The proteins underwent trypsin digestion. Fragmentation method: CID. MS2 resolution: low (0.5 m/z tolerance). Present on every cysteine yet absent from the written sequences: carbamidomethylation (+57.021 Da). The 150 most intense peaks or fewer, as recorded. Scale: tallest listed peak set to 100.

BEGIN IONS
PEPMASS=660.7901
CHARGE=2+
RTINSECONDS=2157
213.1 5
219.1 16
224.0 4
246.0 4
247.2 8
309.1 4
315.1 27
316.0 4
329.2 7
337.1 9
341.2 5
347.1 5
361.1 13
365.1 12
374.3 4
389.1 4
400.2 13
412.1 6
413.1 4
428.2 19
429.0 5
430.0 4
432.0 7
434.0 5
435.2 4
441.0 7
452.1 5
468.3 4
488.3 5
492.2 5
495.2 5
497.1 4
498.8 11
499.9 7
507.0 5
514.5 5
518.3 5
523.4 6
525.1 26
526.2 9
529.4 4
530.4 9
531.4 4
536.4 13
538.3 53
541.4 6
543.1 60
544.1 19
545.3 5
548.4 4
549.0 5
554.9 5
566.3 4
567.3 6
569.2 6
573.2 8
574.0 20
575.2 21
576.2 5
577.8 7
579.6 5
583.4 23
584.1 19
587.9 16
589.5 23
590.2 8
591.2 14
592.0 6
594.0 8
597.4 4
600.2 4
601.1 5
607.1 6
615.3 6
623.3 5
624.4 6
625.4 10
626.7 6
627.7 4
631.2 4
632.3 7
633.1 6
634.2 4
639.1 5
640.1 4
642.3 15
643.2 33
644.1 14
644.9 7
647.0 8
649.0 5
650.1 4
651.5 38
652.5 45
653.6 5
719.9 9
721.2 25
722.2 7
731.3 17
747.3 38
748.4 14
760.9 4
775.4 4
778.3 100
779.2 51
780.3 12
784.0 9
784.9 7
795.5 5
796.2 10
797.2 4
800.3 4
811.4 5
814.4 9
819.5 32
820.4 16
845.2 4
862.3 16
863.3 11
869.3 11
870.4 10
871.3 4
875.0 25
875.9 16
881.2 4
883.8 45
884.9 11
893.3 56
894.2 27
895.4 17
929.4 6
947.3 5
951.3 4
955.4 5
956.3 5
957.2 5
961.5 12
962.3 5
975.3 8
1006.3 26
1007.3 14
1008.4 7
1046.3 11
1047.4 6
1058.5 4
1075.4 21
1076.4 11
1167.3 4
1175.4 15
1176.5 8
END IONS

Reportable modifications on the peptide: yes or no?
Nope.

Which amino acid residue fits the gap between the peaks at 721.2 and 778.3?
The gap amounts to 57.1; the matching residue is glycine (G) at residue mass 57.0.

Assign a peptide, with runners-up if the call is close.
1. GPCLDGPVCSMK	very high

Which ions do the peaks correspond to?
y3 (365.1), y6 (721.2), y6(2+) (361.1), y7 (778.3), y8 (893.3), y9 (1006.3), b3 (315.1), b4 (428.2), b5 (543.1), b6 (600.2), b8 (796.2), b9 (956.3), y3-18 (347.1), a4 (400.2), y4 or b5-18 (525.1), precursor-18(2+) (651.5), precursor-17(2+) (652.5), b4+i (429.0), b5+i (544.1), y6+i (722.2), y7+i (779.2), b8+i (797.2), y8+i (894.2), y9+i (1007.3)

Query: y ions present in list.
y3, y6, y7, y8 and y9.

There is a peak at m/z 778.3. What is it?
m/z: 778.3 | Ion: y7 | Description: the last 7 residues (GPVCSMK), charge 1+

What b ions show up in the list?
b3, b4, b5, b6, b8 and b9.

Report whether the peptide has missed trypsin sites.
None.